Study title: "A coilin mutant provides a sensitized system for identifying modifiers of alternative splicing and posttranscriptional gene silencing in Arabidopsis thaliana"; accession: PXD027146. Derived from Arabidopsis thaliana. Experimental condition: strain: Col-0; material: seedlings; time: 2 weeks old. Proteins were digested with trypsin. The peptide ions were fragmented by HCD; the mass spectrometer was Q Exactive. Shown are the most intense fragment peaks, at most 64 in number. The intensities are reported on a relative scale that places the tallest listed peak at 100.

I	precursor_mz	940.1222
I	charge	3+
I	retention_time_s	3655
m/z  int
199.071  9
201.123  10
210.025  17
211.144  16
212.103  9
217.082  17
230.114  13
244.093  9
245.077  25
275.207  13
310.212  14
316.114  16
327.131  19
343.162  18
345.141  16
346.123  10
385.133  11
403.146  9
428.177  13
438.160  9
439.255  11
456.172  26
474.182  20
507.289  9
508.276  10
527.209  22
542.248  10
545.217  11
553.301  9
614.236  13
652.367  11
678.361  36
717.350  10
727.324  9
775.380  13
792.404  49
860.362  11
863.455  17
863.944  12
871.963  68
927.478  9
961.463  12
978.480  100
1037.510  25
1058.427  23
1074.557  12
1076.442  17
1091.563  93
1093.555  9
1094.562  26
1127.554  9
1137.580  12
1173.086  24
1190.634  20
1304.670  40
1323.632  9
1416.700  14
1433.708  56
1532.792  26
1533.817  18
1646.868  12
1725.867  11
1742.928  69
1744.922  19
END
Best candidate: AGTDEASLDSEPLVENVLWNGNMTKK
Probability correct: 99%
Modifications: none
Chemical formula: C120H192N32O44S
Mass error: -1.5 ppm
Bond coverage: 17 of 25
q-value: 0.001
Source protein: Coilin (COIL, Q8RWK8)
Residues: 344-369
Organism: Arabidopsis thaliana
Precursor neutral mass: 2817.345 Da
Termini: one end was not made by the enzyme
Residues whose order the peaks leave open: A1-T3, S7-L8, S10-E11, P12-L13, G21-N22, M23-T24
Assignments: 199.071 [int TD-H2O], 201.123 [int SL], 211.144 [int PL], 212.103 [b3-H2O], 217.082 [int TD], 230.114 [b3], 244.093 [int EN], 245.077 [int DE], 275.207 [y2], 310.212 [int PLV], 316.114 [int DEA], 327.131 [b4-H2O], 343.162 [int VEN], 345.141 [b4], 346.123 [int TDE], 403.146 [int GTDE], 439.255 [int EPLV], 456.172 [b5-H2O], 474.182 [b5], 507.289 [y4], 527.209 [b6-H2O], 545.217 [b6], 553.301 [int PLVEN], 614.236 [b7-H2O], 652.367 [int PLVENV], 678.361 [y6], 717.350 [y12²⁺], 727.324 [b8-H2O], 775.380 [y7-NH3], 792.404 [y7], 860.362 [b9], 863.455 [y15-NH3²⁺], 871.963 [y15²⁺], 927.478 [y16-H2O²⁺], 961.463 [y8-NH3], 978.480 [y8], 1037.510 [y18²⁺], 1058.427 [b11-H2O], 1074.557 [y9-NH3], 1076.442 [b11], 1091.563 [y9], 1137.580 [y20²⁺], 1173.086 [y21²⁺], 1190.634 [y10], 1304.670 [y11], 1416.700 [y12-NH3], 1433.708 [y12], 1532.792 [y13], 1725.867 [y15-NH3], 1742.928 [y15]